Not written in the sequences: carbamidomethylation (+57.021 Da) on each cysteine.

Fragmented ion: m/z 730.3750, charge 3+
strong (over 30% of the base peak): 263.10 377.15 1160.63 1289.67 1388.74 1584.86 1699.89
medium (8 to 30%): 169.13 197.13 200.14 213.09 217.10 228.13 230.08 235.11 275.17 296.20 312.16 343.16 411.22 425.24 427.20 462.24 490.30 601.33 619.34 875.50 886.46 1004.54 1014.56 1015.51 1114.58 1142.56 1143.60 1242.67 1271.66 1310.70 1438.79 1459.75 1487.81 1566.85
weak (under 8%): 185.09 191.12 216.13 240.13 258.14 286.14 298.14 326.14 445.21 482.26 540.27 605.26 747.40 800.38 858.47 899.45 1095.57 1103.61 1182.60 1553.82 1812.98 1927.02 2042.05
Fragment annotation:
y14: 1584.86
y12: 1388.74
y11: 1289.67
y10: 1160.63
b2: 263.10
b3: 377.15
y15: 1699.89
int DPV: 312.16
int PV: 197.13
a2: 235.11
y2: 275.17
int PV-CO: 169.13
int NI-CO: 200.14
y8: 1004.54
y7: 875.50
y10-NH3: 1143.60
int DN: 230.08
int PVV: 296.20
y13: 1487.81
y11-H2O: 1271.66
y5-H2O: 601.33
int DNI: 343.16
int IDPV: 425.24
y4: 490.30
int NI: 228.13
int DPVV: 411.22
int DP: 213.09
y14-H2O: 1566.85
y5: 619.34
y9: 1103.61
y6: 747.40
int SK: 216.13
int PVVEG: 482.26
y16: 1812.98
y7-NH3: 858.47
int DP-CO: 185.09
y17: 1927.02
int VEG: 286.14
y18: 2042.05
b5: 605.26
y2-NH3: 258.14
Best match: FDNIDPVVEGVEKQESKKQ
Match probability: 99%
Next best: none
Modifications: none; Precursor error: +0.9 ppm; Backbone bonds with an ion: 16 of 18; Protein match: F-ATPase gamma subunit (CELE_Y69A2AR.18, Q95XJ0); Taxon: Caenorhabditis elegans; Termini: one end was not made by the enzyme; Order taken from the database: S16-K17, K18-Q19

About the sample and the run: Origin (species): Caenorhabditis elegans. Recorded for this sample: strain: syp-4::ha(ie29); gfp::cosa-1(meIs8); genotype: HA-tagged SYP-4, GFP-tagged COSA-1; material: meiotic nuclei from germline; time: young adult (48 hours after L1); medium: peptone-enriched nematode growth medium with E. coli OP50; treatment: bait: anti-HA antibody (SYP-4::HA); extract: anti-HA immunoprecipitation, in-gel digestion. Protease: chymotrypsin.